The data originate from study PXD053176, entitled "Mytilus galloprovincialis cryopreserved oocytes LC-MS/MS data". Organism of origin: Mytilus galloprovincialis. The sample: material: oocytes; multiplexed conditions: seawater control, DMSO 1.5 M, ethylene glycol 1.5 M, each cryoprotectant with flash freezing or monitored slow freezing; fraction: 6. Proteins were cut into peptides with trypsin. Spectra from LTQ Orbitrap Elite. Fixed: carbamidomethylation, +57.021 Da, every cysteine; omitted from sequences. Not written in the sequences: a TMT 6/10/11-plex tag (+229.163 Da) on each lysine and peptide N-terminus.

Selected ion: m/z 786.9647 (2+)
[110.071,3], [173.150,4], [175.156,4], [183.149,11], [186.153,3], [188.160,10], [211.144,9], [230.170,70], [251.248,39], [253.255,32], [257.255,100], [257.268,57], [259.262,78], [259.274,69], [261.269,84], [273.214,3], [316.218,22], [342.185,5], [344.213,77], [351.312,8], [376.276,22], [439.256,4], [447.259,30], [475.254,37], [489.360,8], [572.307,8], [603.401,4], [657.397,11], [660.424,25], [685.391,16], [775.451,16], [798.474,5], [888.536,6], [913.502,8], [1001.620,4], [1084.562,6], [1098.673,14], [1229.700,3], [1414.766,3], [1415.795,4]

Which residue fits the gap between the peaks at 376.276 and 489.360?
Measured gap 113.084 versus residue mass 113.084: a match to leucine or isoleucine (L/I).

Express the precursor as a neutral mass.
First m/z − 1.00728, then × 2: 1571.915 Da.

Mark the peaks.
{"y(1)": 376.276, "y(2)": 489.360, "y(3)": 603.401, "y(4)": 660.424, "y(5)": 775.451, "y(6)": 888.536, "y(7)": 1001.620, "y(8)": 1098.673, "b(1)": 344.213, "b(2)": 475.254, "b(3)": 572.307, "b(4)": 685.391, "b(5)": 798.474, "b(6)": 913.502, "b(8)": 1084.562, "a(1)": 316.218, "a(2)": 447.259, "a(4)": 657.397, "int(MPL)": 342.185, "int(PLIN(deam))": 439.256, "intact tag": 230.170}

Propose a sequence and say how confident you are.
NMPLIN(deam)GNLK
Match probability: 99%

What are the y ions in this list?
y1, y2, y3, y4, y5, y6, y7 and y8.

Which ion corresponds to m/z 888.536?
m/z 888.536, ion y(6), the last 6 residues (INGNLK), charge 1+.